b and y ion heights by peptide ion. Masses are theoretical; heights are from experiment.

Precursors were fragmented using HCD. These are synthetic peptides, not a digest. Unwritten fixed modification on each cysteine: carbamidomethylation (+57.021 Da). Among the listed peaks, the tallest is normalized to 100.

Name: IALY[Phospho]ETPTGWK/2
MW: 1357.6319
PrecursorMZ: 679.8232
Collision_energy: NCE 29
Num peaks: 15
147.113 11 y1
185.128 41 b2
298.213 6 b3
390.214 7 y3
541.242 8 b4
587.763 100 y9++
588.314 25 y5
623.281 43 y10++
670.285 3 b5
689.362 10 y6
771.332 2 b6
818.404 23 y7
1061.434 52 y8
1174.518 61 y9
1245.555 15 y10

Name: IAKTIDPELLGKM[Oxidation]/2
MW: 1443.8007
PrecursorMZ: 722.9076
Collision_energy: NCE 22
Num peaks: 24
166.053 17 y1
185.128 4 b2
294.148 4 y2
313.223 16 b3
351.170 26 y3
414.271 15 b4
464.254 11 y4
527.355 17 b5
577.338 7 y5
630.847 61 y11++
640.385 19 b12++
642.382 100 b6
666.366 22 y12++
739.435 3 b7
803.433 97 y7
868.477 5 b8
918.460 27 y8
981.562 10 b9
1031.544 15 y9
1094.646 23 b10
1132.592 31 y10
1151.667 6 b11
1260.687 2 y11
1279.762 6 b12

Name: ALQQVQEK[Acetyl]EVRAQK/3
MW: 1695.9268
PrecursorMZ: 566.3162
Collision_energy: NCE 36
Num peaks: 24
147.113 33 y1
185.128 63 b2
275.171 7 y2
301.193 9 y5++
313.187 21 b3
346.208 18 y3
365.714 6 y6++
441.246 8 b4
450.767 30 y7++
502.310 59 y4
515.288 34 y8++
540.314 3 b5
579.317 56 y9++
601.378 71 y5
628.852 68 y10++
676.370 3 b11++
692.881 27 y11++
730.421 87 y6
756.910 15 y12++
900.526 80 y7
1029.569 100 y8
1157.627 74 y9
1256.696 34 y10
1384.754 3 y11

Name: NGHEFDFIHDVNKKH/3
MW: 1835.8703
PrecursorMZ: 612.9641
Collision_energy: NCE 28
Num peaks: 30
156.077 100 y1
172.072 2 b2
284.172 6 y2
309.131 16 b3
370.706 1 y6++
412.267 1 y3
438.173 10 b4
439.236 25 y7++
495.778 3 y8++
526.310 4 y4
549.244 10 b9++
569.312 15 y9++
585.242 3 b5
606.757 12 b10++
625.378 7 y5
626.825 3 y10++
656.291 3 b11++
700.269 7 b6
700.359 10 y11++
713.313 3 b12++
740.405 14 y6
764.881 22 y12++
777.360 10 b13++
833.410 12 y13++
841.408 40 b14++
847.337 11 b7
877.464 8 y7
960.421 10 b8
1212.507 1 b10
1311.575 2 b11

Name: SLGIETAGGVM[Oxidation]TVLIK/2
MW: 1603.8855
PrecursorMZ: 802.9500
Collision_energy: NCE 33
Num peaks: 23
147.113 17 y1
201.123 38 b2
258.145 100 b3
260.197 12 y2
371.229 11 b4
373.281 20 y3
467.276 2 y9++
472.349 8 y4
500.271 5 b5
502.794 1 y10++
553.318 1 y11++
573.397 8 y5
601.319 2 b6
672.356 1 b7
720.432 10 y6
819.501 3 y7
876.522 10 y8
885.468 1 b10
933.544 39 y9
1004.581 22 y10
1105.629 24 y11
1234.671 23 y12
1404.777 4 y14